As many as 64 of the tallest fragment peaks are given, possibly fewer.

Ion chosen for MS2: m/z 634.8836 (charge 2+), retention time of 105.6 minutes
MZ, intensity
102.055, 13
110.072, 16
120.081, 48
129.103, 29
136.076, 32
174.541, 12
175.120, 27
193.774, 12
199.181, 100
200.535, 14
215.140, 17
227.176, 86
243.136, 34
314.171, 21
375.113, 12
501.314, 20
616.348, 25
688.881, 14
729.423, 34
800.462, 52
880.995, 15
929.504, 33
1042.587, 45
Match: LLLEALDVNIR (prob. 0.99)
Mass error: +2.1 ppm; Explained intensity: 71%; Bond coverage: 7 of 10; Source protein: Gamma-butyrobetaine dioxygenase (Bbox1, Q924Y0); Location: 53-63; Organism: Mus musculus; Neutral mass: 1267.753 Da; Residues whose order the peaks leave open: V8-I10
Fragment ions:
175.120	y1
501.314	y4
616.348	y5
729.423	y6
800.462	y7
929.504	y8
1042.587	y9
227.176	b2
199.181	a2
215.140	LE-CO internal
243.136	LE internal
314.171	LEA internal
102.055	imm. E

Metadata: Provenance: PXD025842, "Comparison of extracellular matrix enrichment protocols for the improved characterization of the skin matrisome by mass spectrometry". Sampled organism(s): Mus musculus. Experimental condition: material: back skin; extract: enzymatic decellularization (phospholipase A2). Peptides were generated by digestion with trypsin. Data were collected on Q Exactive HF.